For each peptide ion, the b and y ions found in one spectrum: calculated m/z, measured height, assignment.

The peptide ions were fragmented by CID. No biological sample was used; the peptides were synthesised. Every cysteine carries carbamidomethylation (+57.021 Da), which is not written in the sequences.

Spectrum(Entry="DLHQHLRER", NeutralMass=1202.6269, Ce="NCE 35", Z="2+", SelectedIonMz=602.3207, mz=[175.119,229.118,287.177,304.162,316.151,366.177,450.744,460.263,488.265,494.236,515.265,544.807,573.347,631.295,710.406,744.379,838.464,900.480,975.523,1029.522,1088.607], intensity=[0.041,0.013,0.010,0.012,0.003,0.004,0.004,0.011,0.046,0.009,0.025,1.000,0.049,0.006,0.007,0.007,0.006,0.026,0.003,0.118,0.001], ann=["y1+","b2+","y4++","y2+","b5++","b3+","b7++","y3+","y7++","b4+","b8++","y8++","y4+","b5+","y5+","b6+","y6+","b7+","y7+","b8+","y8+"])

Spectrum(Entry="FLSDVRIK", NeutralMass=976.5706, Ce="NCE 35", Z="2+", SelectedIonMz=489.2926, mz=[147.113,258.187,260.197,261.160,315.700,348.192,359.216,359.698,415.758,416.240,416.298,463.219,515.366,562.287,630.393,717.425,718.388,830.509,831.472], intensity=[0.006,0.009,0.013,0.200,0.002,0.039,0.219,0.219,0.174,0.174,0.174,0.076,0.261,0.007,0.098,1.000,0.381,0.032,0.078], ann=["y1+","y4++","y2+","b2+","y5++","b3+","y6++","b6++","y7++","b7++","y3+","b4+","y4+","b5+","y5+","y6+","b6+","y7+","b7+"])

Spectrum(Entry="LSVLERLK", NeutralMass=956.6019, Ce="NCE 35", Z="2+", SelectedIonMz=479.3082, mz=[147.113,201.123,260.197,273.174,300.192,329.716,349.713,379.250,406.255,413.276,416.298,422.766,542.318,545.341,658.425,698.420,757.493,811.504,844.525], intensity=[0.039,0.149,0.039,0.003,0.113,0.055,0.084,0.958,0.018,0.075,0.300,0.921,0.045,0.626,1.000,0.124,0.514,0.255,0.181], ann=["y1+","b2+","y2+","y4++","b3+","y5++","b6++","y6++","b7++","b4+","y3+","y7++","b5+","y4+","y5+","b6+","y6+","b7+","y7+"])

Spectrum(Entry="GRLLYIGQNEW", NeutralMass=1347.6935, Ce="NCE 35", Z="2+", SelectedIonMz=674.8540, mz=[205.097,214.130,302.184,327.214,334.140,358.726,387.237,440.298,448.183,451.266,508.288,572.809,576.241,603.361,633.263,646.343,716.445,746.347,773.467,901.525,909.410,1015.568,1022.494,1135.578,1144.611], intensity=[0.055,0.017,0.001,0.027,0.024,0.002,0.001,0.348,0.095,0.008,0.031,0.537,0.040,0.490,0.460,0.013,1.000,0.325,0.078,0.246,0.263,0.116,0.018,0.037,0.379], ann=["y1+","b2+","b5++","b3+","y2+","b6++","b7++","b4+","y3+","b8++","b9++","b10++","y4+","b5+","y5+","y10++","b6+","y6+","b7+","b8+","y7+","b9+","y8+","y9+","b10+"])